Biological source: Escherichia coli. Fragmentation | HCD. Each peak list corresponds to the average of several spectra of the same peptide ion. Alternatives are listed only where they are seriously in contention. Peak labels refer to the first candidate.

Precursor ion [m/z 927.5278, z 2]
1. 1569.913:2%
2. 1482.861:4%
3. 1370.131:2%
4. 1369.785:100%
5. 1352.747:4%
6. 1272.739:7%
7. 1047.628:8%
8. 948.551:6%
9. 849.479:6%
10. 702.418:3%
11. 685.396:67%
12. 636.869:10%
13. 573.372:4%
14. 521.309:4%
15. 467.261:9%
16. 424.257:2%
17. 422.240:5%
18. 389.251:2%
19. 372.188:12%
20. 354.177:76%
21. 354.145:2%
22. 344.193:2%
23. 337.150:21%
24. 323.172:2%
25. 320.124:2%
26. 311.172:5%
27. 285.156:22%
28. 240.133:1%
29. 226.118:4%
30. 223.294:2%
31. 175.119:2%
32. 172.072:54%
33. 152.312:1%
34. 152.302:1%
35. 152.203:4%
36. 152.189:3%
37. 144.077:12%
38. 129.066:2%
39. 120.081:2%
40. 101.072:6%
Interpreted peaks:
101.07: imm(Q)
120.08: imm(F)
144.08: a1
172.07: b1
175.12: y1
226.12: internal-PQ
285.16: b2
323.17: internal-PPQ
344.19: a3
354.18: b3-H2O
372.19: b3
389.25: y3
422.24: internal-PPQV
424.26: internal-PQVV
467.26: b4-H2O
521.31: internal-PPQVV
573.37: y5
636.87: y11++
685.40: y12++
702.42: y6
849.48: y7
948.55: y8
1047.63: y9
1272.74: y11
1369.79: y12
1482.86: y13
1569.91: y14
Putative peptide: [Carbamyl]-QLSLPPQVVFEAILTR - 99%
Modifications: carbamylation on the N-terminus
Share of listed intensity explained: 90%
Protein: Nitrogen regulatory protein (ptsN, P69829)
Location: 42-57
Taxon: Escherichia coli
Order not fixed by the main ion series: P6-Q7, A12-I13, L14-T15